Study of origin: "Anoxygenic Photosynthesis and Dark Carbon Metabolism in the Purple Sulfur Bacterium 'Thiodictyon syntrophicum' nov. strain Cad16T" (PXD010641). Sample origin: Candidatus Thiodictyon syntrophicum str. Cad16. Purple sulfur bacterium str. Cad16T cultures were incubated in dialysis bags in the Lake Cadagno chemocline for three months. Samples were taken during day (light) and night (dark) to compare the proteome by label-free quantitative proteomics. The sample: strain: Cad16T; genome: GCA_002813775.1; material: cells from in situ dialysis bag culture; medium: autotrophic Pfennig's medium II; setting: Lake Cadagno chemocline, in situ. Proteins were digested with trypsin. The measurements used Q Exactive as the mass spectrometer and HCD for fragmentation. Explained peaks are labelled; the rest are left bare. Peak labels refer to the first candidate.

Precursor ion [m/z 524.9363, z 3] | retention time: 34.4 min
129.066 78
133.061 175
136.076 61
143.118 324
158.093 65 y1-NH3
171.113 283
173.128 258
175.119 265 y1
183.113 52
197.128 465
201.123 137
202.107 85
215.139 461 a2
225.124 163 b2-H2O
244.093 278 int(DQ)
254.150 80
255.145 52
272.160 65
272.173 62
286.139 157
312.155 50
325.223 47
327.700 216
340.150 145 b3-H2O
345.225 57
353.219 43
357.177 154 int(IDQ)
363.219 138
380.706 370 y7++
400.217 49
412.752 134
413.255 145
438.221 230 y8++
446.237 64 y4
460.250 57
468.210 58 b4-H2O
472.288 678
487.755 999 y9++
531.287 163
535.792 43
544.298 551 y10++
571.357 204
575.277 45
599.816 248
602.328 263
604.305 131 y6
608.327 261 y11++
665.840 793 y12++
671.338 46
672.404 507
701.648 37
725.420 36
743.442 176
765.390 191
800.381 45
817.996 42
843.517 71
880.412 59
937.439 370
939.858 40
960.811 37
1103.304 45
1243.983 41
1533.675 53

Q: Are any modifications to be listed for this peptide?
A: None to report.

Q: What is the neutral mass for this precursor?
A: Take the m/z, subtract 1.00728, multiply what remains by 3, and you get 1571.787 Da.

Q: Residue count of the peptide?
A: A total of 14 residues.

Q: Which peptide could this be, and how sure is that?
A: EIDQIVDRGTAAER
Reliability: 99%
Probably co-isolated: IGDYAADVAR/2 at m/z 525.76, with b2 171.113, b3 286.139, y3 345.225, y4 460.250, y5 531.287, y6 602.328, y7 765.390, y8 880.412, y9 937.439